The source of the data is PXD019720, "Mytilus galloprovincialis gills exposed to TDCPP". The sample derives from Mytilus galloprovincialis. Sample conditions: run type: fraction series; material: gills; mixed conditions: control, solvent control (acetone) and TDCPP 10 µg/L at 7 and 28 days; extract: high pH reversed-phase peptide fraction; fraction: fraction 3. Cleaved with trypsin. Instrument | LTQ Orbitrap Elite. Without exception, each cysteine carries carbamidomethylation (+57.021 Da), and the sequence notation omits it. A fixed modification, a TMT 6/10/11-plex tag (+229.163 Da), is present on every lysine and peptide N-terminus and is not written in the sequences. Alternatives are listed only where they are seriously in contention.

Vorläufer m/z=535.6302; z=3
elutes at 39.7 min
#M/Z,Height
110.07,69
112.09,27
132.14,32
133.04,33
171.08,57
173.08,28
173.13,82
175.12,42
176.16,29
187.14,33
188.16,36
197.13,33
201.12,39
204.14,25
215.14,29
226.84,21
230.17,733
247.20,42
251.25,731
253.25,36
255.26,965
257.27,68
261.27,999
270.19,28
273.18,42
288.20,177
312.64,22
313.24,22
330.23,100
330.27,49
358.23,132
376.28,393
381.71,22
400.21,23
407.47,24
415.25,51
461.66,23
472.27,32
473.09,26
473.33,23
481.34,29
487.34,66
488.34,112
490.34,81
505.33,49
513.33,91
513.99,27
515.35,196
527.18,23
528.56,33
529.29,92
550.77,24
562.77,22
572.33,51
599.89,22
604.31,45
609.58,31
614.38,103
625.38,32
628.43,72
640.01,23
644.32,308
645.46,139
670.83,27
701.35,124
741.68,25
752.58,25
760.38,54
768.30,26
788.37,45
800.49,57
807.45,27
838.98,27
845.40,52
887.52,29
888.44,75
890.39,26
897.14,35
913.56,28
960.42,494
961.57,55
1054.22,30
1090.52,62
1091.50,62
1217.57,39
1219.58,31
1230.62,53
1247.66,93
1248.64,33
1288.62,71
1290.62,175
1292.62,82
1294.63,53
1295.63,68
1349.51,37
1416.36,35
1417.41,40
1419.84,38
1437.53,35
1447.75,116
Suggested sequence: QGGGDGSGDIRK
Probability: 99%
Chemical formula: C60[13C]8H115N19[15N]2O23
Share of listed intensity explained: 35%
Bonds covered: 10 of 11
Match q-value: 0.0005
Measured neutral mass: 1603.869 Da
Order not shown by the fragments: I10-R11
Peaks accounted for:
- immonium R-NH3, 112.09
- whole tag, 230.17
- a1, 330.23
- b1, 358.23
- y1, 376.28
- b2, 415.25
- b3, 472.27
- y2-NH3, 515.35
- b4, 529.29
- y3-NH3, 628.43
- b5, 644.32
- y3, 645.46
- b6, 701.35
- a7, 760.38
- b7, 788.37
- y5-NH3, 800.49
- b8, 845.40
- y6-NH3, 887.52
- b9, 960.42
- y7, 961.57
- y11-NH3, 1230.62
- y11, 1247.66